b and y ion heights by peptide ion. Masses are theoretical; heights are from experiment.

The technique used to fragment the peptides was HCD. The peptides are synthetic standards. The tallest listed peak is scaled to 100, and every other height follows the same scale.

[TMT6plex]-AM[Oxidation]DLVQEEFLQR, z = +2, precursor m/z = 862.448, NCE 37
175.119	79	y1+
301.207	58	b1+
303.178	13	y2+
416.262	12	y3+
448.243	5	b2+
676.354	23	b4+
692.373	42	y5+
775.422	29	b5+
821.415	29	y6+
903.481	11	b6+
949.474	30	y7+
1032.523	10	b7+
1048.542	30	y8+
1161.626	100	y9+
1276.653	32	y10+
1308.634	4	b9+
1549.777	2	b11+

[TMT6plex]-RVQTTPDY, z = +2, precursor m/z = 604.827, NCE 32
182.081	6	y1+
297.108	5	y2+
357.727	4	b4++
394.161	36	y3+
408.250	18	b5++
456.777	3	b6++
485.340	2	b2+
495.209	3	y4+
514.290	100	b7++
613.398	2	b3+
714.446	4	b4+
815.494	24	b5+
1027.573	7	b7+

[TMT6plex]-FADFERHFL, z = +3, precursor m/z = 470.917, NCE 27
132.102	4	y1+
279.170	16	y2+
286.669	3	y4++
377.239	2	b1+
416.229	2	y3+
424.724	33	y6++
448.276	4	b2+
482.238	1	y7++
498.261	30	b6++
563.303	36	b3+
566.790	100	b7++
572.330	3	y4+
640.325	17	b8++
701.373	3	y5+
710.371	2	b4+
839.414	2	b5+
848.441	1	y6+
995.515	2	b6+

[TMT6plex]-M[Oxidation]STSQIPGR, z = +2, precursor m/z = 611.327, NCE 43
175.119	79	y1+
232.140	6	y2+
329.193	100	y3+
377.206	8	b1+
442.277	15	y4+
464.238	3	b2+
565.285	6	b3+
652.317	6	b4+
657.368	31	y6+
758.416	44	y7+
780.376	13	b5+
845.448	35	y8+
893.460	3	b6+

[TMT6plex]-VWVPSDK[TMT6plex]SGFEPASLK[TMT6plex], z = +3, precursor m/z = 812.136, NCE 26
329.239	50	b1+
614.386	50	b3+
744.482	50	y5+
761.456	100	y10++
845.964	50	b11++
911.012	50	y13++

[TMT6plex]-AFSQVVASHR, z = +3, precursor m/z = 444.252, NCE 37
175.119	100	y1+
301.207	37	b1+
312.178	7	y2+
399.210	27	y3+
448.276	55	b2+
470.247	88	y4+
535.308	55	b3+
569.315	77	y5+
663.366	99	b4+
668.384	22	y6+
762.435	21	b5+